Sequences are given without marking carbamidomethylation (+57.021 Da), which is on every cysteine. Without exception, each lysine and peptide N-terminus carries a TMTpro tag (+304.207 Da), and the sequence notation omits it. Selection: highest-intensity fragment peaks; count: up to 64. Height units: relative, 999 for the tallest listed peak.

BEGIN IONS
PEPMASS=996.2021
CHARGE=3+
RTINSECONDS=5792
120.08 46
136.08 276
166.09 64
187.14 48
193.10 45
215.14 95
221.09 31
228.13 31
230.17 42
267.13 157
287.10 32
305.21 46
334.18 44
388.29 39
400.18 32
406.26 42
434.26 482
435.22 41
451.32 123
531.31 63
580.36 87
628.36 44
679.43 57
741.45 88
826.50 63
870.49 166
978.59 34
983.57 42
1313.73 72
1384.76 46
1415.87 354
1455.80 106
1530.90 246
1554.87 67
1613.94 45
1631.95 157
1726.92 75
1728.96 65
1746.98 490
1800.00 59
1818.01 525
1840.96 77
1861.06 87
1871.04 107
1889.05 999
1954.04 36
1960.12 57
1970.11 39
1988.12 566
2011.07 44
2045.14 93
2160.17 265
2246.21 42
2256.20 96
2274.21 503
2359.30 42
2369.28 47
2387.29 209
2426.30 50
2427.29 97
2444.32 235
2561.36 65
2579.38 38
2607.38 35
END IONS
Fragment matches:
166.09	y1 +F
267.13	y2 +T
434.26	b1 +E
531.31	b2 +P
628.36	b3 +P
741.45	b4 +L
870.49	b5 +E
983.57	b6 +L
1415.87	b7 +K
1530.90	b8 +D
1631.95	b9 +T
1746.98	b10 +D
1818.01	b11 +A
1889.05	b12 +A
1988.12	b13 +V
2045.14	b14 +G
2160.17	b15 +D
2274.21	b16 +N
2387.29	b17 +I
2444.32	b18 +G
2607.38	b19 +Y
1613.94	b9-H2O
1728.96	b10-H2O
1800.00	b11-H2O
1871.04	b12-H2O
1970.11	b13-H2O
2256.20	b16-H2O
2369.28	b17-H2O
2426.30	b18-H2O
2427.29	b18-NH3
406.26	a1
1861.06	a12
1960.12	a13
2246.21	a16
2359.30	a17
2579.38	a19
187.14	int(IT-CO)
193.10	int(GY-CO)
215.14	int(IT)
221.09	int(GY)
228.13	int(NI)
287.10	int(GDN)
334.18	int(IGY)
400.18	int(GDNI)
435.22	int(GYIT)
120.08	imm. F
136.08	imm. Y
305.21	whole tag
Peptide candidates:
- EPPLELKDTDAAVGDNIGYITF, probability 0.99
Precursor mass error: +0.4 ppm; Share of listed intensity explained: 88%; Protein: Actin-related protein 2/3 complex subunit 2 (Arpc2, P85970); Termini: one end was not made by the enzyme

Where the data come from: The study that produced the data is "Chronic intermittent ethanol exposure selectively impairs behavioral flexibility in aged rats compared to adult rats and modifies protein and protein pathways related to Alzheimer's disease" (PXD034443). The sample was taken from Rattus norvegicus. Experimental condition: material: hippocampus; time: aged (70 weeks old at start); tmt mix: ethanol gavage and water gavage rats; fraction: 19. Digestion: trypsin. Run on Q Exactive HF.